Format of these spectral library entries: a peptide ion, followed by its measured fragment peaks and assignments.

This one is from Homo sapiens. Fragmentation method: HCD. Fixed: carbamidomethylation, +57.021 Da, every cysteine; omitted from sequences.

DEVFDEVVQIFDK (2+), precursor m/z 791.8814
    '1262.9625' '9'
    '1240.6248' '28'
    '1239.6201' '12' y10
    '1092.5490' '34' y9
    '1049.9731' '9'
    '849.4846' '9'
    '749.4152' '31' y6
    '633.2948' '9'
    '569.9025' '8'
    '527.8312' '8'
    '522.2903' '9' y4
    '409.2099' '13' y3
    '344.1442' '26' b3
    '292.3652' '7'
    '262.1393' '9' y2
    '245.0771' '100' b2
    '231.0973' '44'
    '217.0820' '30' a2
    '201.1228' '10'
    '183.1130' '6'
    '181.0610' '7'
    '162.3191' '5'
    '159.7736' '5'
    '152.8240' '5'
    '152.0567' '10'
    '147.1127' '9' y1
    '143.0750' '4'
    '129.1024' '7' y1-H2O
    '120.0813' '17' immonium F
    '114.9760' '4'
    '112.0512' '10'
How sure: fairly confident

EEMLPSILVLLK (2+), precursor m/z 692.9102
    '1126.7252' '9' y10
    '1005.5000' '3'
    '995.6855' '10' y9
    '928.4765' '3'
    '882.6015' '100' y8
    '877.4398' '3'
    '785.5498' '8' y7
    '762.4106' '3'
    '736.4962' '8'
    '708.5001' '3'
    '698.5186' '3' y6
    '630.3581' '3'
    '623.4125' '17' PSILVL internal
    '605.4040' '5'
    '595.4183' '3'
    '585.4332' '6' y5
    '524.3443' '3'
    '510.3288' '17' PSILV internal
    '492.3174' '5'
    '472.3488' '7' y4
    '441.8047' '17' y8++
    '439.3282' '2' ILVL internal
    '414.2135' '40'
    '411.2602' '14' LPSI internal
    '397.1864' '3'
    '390.1327' '28' b3
    '383.2654' '3'
    '373.2808' '8' y3
    '372.1224' '30' b3-H2O
    '344.1274' '4'
    '326.2436' '4' ILV internal
    '301.1296' '32'
    '298.1762' '7' LPS internal
    '296.1239' '7'
    '284.1037' '3'
    '280.1657' '4' LPS-H2O internal
    '273.1346' '15'
    '260.1967' '3' y2
    '259.0925' '63' b2
    '245.1314' '3' ML internal
    '243.1337' '3'
    '241.0818' '13' b2-H2O
    '231.0976' '18' a2
    '227.1754' '8' IL internal
    '217.1369' '7' ML-CO internal
    '215.1396' '4'
    '213.0868' '6'
    '204.1344' '3'
    '199.1805' '6' IL-CO internal
    '195.0767' '4'
    '185.0923' '4' PS internal
    '175.1188' '5'
    '167.0817' '3' PS-H2O internal
    '159.0917' '5'
    '147.1129' '7' y1
    '136.0758' '6'
    '130.0864' '4' y1-NH3
    '130.0652' '3'
    '129.1024' '6' y1-H2O
    '120.0810' '9'
    '110.0716' '3'
    '104.0533' '24' immonium M
    '102.0554' '7' a1
    '101.0715' '4'
How sure: confident

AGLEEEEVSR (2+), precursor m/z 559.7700
    '1047.4946' '6' y9
    '990.4664' '6' y8
    '978.4590' '8'
    '877.3879' '94' y7
    '859.3727' '23' y7-H2O
    '849.4115' '17'
    '841.3687' '4'
    '792.3882' '5'
    '748.3458' '100' y6
    '730.3189' '10'
    '693.3214' '30'
    '687.3568' '4'
    '654.6685' '3'
    '654.3405' '6'
    '648.6623' '4'
    '648.3271' '6'
    '619.3038' '52' y5
    '606.2888' '8'
    '601.2933' '7' y5-H2O
    '551.2645' '3'
    '535.2538' '6'
    '499.1668' '3'
    '496.2414' '3' y8++ M+1
    '495.7413' '3' y8++
    '490.2614' '28' y4
    '472.2477' '4' y4-H2O
    '464.2165' '4'
    '400.2219' '5'
    '371.1925' '7' b4
    '370.1229' '5'
    '361.2185' '20' y3
    '349.1892' '4'
    '343.1970' '7' a4
    '329.1470' '4'
    '326.1703' '3'
    '308.1597' '3'
    '300.1550' '5' GLE internal
    '262.1508' '22' y2
    '259.0917' '8' EE internal
    '258.1081' '6'
    '243.1330' '16' LE internal
    '242.1492' '24' b3
    '241.0814' '9' EE-H2O internal
    '240.1343' '7'
    '231.0971' '8' EE-CO internal
    '217.1180' '15'
    '215.1385' '11' LE-CO internal
    '201.1228' '4'
    '201.0868' '3'
    '197.1282' '8'
    '187.1438' '3'
    '175.1187' '9' y1
    '173.1280' '4'
    '173.0921' '6'
    '171.1126' '10' GL internal
    '155.0811' '4'
    '147.1126' '5'
    '145.0968' '6'
    '143.1176' '14' GL-CO internal
    '143.0813' '12'
    '129.1022' '14'
    '129.0657' '3' b2
    '115.0867' '7'
    '110.0713' '3'
How sure: confident